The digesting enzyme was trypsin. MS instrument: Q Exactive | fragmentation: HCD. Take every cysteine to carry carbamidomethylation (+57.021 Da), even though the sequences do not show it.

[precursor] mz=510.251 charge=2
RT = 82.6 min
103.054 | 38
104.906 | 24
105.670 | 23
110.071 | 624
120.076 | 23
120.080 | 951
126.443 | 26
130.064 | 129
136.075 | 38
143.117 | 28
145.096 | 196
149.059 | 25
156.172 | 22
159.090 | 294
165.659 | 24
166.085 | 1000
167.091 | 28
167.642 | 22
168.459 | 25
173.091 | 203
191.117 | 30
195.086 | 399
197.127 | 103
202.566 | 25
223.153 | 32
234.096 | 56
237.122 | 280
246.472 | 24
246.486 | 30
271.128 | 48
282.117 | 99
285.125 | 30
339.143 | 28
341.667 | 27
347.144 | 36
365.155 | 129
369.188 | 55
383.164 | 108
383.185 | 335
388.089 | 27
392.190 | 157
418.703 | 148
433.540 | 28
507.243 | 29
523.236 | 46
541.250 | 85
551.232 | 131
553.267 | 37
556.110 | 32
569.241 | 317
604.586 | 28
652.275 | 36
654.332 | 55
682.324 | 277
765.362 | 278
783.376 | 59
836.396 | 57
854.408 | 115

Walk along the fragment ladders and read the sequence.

Precursor: m/z 510.251; charge: 2+; neutral mass: 1018.487 Da.

Stepping through the b ions from the N-terminus, beginning from a proton (1.007):
b2 195.086: +194.079 = possibly G + H (order not shown)
b3 282.117: +87.031 = S
b4 383.164: +101.047 = T
b5 569.241: +186.077 = W
b6 682.324: +113.083 = L/I
b7 783.376: +101.052 = T
b8 854.408: +71.032 = A
Delta mass, final b ion to full peptide (MH+ minus water): 147.08 = F

The steps fix [gap 194.079]STWLTAF, where a mass stands for residues that they leave open. L stands for leucine or isoleucine, which have the same mass.

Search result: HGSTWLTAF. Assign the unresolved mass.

194.079: HG, 194.080 by calculation
Total: 1018.487 Da calculated, 1018.487 Da from the precursor.

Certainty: confident
Assigned peaks:
ion	m/z
imm H	110.07
imm F	120.08
internal TA-28	145.10
imm W	159.09
y1	166.09
a2	167.09
internal TA	173.09
b2	195.09
y2	237.12
b3	282.12
b5(2+)	285.13
b6(2+)	341.67
b4-18	365.16
b4	383.16
b7-18(2+)	383.19
b7(2+)	392.19
b8-18(2+)	418.70
a5	541.25
b5-18	551.23
b5	569.24
a6	654.33
b6	682.32
b7-18	765.36
b7	783.38
b8-18	836.40
b8	854.41